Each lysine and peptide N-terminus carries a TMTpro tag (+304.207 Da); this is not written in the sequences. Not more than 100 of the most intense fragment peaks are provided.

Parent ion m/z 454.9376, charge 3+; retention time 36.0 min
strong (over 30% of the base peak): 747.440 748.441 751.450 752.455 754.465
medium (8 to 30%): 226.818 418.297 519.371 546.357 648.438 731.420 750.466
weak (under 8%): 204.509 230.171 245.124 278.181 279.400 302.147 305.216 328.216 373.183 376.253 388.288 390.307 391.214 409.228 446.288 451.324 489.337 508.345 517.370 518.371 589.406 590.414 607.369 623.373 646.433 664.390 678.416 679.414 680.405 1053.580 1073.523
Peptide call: ALGHGDGK (90%)
Formula: C47[13C]14H101N13[15N]4O17
Mass error: -0.2 ppm
Explained intensity: 11%
Cleavages seen: 6 of 7
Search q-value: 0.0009
Order taken from the database: H4-G5
Marked peaks: 451.324 -> y1+, 508.345 -> y2+, 623.373 -> y3+, 409.228 -> y5++, 376.253 -> b1+, 489.337 -> b2+, 546.357 -> b3+, 518.371 -> a3+, 305.216 -> intact tag

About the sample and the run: The digestion used trypsin. The instrument used was Orbitrap Fusion Lumos.